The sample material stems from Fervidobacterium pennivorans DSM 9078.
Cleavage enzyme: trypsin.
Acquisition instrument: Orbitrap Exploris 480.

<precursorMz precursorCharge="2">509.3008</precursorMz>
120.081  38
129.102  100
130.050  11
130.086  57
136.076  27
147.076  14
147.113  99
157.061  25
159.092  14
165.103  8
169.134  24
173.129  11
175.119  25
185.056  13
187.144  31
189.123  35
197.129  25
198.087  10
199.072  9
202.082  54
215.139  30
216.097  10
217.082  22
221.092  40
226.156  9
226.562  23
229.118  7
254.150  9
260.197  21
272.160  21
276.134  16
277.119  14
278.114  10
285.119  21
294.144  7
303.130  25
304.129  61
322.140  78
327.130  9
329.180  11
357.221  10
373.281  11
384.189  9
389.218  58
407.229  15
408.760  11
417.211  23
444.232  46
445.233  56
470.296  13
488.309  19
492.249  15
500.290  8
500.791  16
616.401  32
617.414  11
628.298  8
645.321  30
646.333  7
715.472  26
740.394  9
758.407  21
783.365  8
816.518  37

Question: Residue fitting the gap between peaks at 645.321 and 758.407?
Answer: The residue mass of leucine or isoleucine (L/I) is 113.084, which matches the gap of 113.086.

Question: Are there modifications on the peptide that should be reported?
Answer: No reportable modification.

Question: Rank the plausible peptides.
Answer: SNTVKDILK
Reliability: 0.99
Close rivals: none found

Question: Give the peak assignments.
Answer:
* 129.102 = y1-H2O
* 130.086 = y1-NH3
* 147.113 = y1
* 185.056 = b2-NH3
* 202.082 = b2
* 260.197 = y2
* 285.119 = b3-H2O
* 303.130 = b3
* 373.281 = y3
* 384.189 = b4-H2O
* 408.760 = y7(2+)
* 470.296 = y4-H2O
* 488.309 = y4
* 500.290 = precursor-H2O(2+)
* 500.791 = precursor-NH3(2+)
* 616.401 = y5
* 628.298 = b6-NH3
* 645.321 = b6
* 715.472 = y6
* 740.394 = b7-H2O
* 758.407 = b7
* 816.518 = y7

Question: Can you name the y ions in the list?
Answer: y1, y2, y3, y4, y5, y6 and y7.

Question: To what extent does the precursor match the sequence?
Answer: The calculated m/z equals 509.3006; accordingly, the error equals +0.4 ppm.

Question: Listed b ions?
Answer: b2, b3, b6 and b7.